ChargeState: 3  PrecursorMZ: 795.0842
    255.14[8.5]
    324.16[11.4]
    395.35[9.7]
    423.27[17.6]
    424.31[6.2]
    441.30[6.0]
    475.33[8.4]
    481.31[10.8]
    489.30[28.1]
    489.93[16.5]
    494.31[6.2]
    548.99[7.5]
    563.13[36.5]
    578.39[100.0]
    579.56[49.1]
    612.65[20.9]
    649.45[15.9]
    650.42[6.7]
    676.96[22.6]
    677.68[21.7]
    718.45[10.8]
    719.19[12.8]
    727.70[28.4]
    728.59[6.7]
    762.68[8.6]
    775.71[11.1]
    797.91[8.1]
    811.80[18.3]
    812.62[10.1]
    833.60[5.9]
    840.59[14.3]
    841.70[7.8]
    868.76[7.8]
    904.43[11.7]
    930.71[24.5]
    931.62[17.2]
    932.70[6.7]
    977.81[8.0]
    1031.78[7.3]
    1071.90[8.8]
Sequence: KLAGDQNLHFVETPALAPPEVH
Confidence in the match: 0.99
Theoretical neutral mass: 2382.2332 Da | Explained intensity: 70% | Neutral mass: 2382.231 Da | Specificity: one end was not made by the enzyme
Fragment annotation:
    255.14[8.5] "y2"
    324.16[11.4] "?"
    395.35[9.7] "?"
    423.27[17.6] "?"
    424.31[6.2] "?"
    441.30[6.0] "?"
    475.33[8.4] "?"
    481.31[10.8] "y4"
    489.30[28.1] "b9++"
    489.93[16.5] "?"
    494.31[6.2] "?"
    548.99[7.5] "?"
    563.13[36.5] "b10++"
    578.39[100.0] "y5"
    579.56[49.1] "y5 isotope"
    612.65[20.9] "b11++"
    649.45[15.9] "y6"
    650.42[6.7] "y6 isotope"
    676.96[22.6] "b12++"
    677.68[21.7] "?"
    718.45[10.8] "b13-H2O++"
    719.19[12.8] "?"
    727.70[28.4] "b13++"
    728.59[6.7] "?"
    762.68[8.6] "?"
    775.71[11.1] "?"
    797.91[8.1] "?"
    811.80[18.3] "b15++"
    812.62[10.1] "?"
    833.60[5.9] "y8"
    840.59[14.3] "b8"
    841.70[7.8] "b8 isotope"
    868.76[7.8] "?"
    904.43[11.7] "?"
    930.71[24.5] "y9"
    931.62[17.2] "y9 isotope"
    932.70[6.7] "?"
    977.81[8.0] "b9"
    1031.78[7.3] "y10"
    1071.90[8.8] "y20++"

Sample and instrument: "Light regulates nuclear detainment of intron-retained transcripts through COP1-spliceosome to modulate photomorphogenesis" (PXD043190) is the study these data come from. Organism: Arabidopsis thaliana. Proteins were proteolysed with trypsin. The spectra come from Orbitrap Fusion, and fragmentation was by HCD. Low-resolution MS/MS; allow 0.5 m/z on fragment masses.